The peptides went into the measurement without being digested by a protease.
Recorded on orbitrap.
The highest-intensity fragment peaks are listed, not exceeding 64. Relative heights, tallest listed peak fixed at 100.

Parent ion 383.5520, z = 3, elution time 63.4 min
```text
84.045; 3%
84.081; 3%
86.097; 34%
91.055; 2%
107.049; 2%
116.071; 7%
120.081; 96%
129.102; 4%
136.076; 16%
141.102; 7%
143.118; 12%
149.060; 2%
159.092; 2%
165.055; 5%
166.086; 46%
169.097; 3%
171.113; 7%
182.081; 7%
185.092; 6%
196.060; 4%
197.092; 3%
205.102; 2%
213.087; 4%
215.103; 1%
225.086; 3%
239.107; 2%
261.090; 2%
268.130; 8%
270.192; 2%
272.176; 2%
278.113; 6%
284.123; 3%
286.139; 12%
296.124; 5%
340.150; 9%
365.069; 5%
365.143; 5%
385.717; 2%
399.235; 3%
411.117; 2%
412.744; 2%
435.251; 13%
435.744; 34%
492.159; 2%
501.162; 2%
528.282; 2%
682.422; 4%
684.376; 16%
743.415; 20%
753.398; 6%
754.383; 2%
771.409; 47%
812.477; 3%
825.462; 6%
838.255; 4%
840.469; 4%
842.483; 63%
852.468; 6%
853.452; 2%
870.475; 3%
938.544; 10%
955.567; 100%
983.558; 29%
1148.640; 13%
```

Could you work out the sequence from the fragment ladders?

The precursor m/z of 383.5520 at charge 3+ translates to a neutral mass of 1147.634 Da.

b series, read from the N-terminus, beginning at a proton (1.007):
b2 270.192: +269.185 = a gap that may be L/I + R (this step gives no order)
b3 399.235: +129.043 = E
b4 528.282: +129.047 = E
b5 684.376: +156.094 = R
b6 771.409: +87.033 = S
b7 870.475: +99.066 = V
b8 983.558: +113.083 = L/I
How far from the last b ion to MH+ minus water? 147.07 = F

Result: [269.185 Da]EERSVLF, incomplete where a mass is shown. L stands for leucine or isoleucine, which have the same mass.

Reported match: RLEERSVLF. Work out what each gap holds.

269.185 = RL (calculated 269.185)
Whole peptide: calculated 1147.635 Da, measured 1147.634.

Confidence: 0.99
What each peak is: 84.045 [Imm-E-H2O]; 86.097 [Imm-L/I]; 120.081 [Imm-F]; 166.086 [y1]; 270.192 [b2]; 399.235 [b3]; 435.744 [b7²⁺]; 528.282 [b4]; 684.376 [b5]; 743.415 [a6]; 753.398 [b6-H2O]; 754.383 [b6-NH3]; 771.409 [b6]; 842.483 [a7]; 852.468 [b7-H2O]; 853.452 [b7-NH3]; 870.475 [b7]; 955.567 [a8]; 983.558 [b8]; 1148.640 [precursor]